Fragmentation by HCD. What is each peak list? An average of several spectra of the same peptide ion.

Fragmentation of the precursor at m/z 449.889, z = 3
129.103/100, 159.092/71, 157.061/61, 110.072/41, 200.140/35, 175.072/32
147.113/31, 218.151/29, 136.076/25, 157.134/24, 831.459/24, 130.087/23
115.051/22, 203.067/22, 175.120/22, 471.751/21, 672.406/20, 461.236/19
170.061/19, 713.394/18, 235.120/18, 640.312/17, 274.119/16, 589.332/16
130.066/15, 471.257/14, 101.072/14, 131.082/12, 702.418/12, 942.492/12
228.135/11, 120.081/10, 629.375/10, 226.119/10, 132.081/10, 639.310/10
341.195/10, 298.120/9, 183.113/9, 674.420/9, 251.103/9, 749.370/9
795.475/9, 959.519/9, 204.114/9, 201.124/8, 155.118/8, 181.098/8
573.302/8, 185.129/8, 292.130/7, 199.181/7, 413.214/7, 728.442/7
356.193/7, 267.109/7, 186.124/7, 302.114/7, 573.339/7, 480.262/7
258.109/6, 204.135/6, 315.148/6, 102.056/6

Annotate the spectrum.
147.113 -> y1 +K, 218.151 -> y2 +A, 461.236 -> y4 +NE, 589.332 -> y5 +K, 702.418 -> y6 +I, 831.459 -> y7 +E, 959.519 -> y8 +Q, 480.262 -> y8++, 573.302 -> y9++ +W, 203.067 -> b2 +SD, 129.103 -> y1-H2O, 130.087 -> y1-NH3, 200.140 -> y2-H2O, 201.124 -> y2-NH3, 942.492 -> y8-NH3, 471.257 -> y8-H2O++, 471.751 -> y8-NH3++, 175.072 -> a2, 101.072 -> imm Q, 102.056 -> imm E, 159.092 -> imm W

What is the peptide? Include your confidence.
SDWQEIKNEAK
P(correct): 0.99
Could also be: n/a

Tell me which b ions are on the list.
b2.

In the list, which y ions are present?
y1, y2, y4, y5, y6, y7, y8 and y9.

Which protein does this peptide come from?
Protein YnjB (ynjB, P76223), residues 21 to 31.

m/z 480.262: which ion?
m/z 480.262 is identified as y8++, representing the last 8 residues (QEIKNEAK), charge 2+.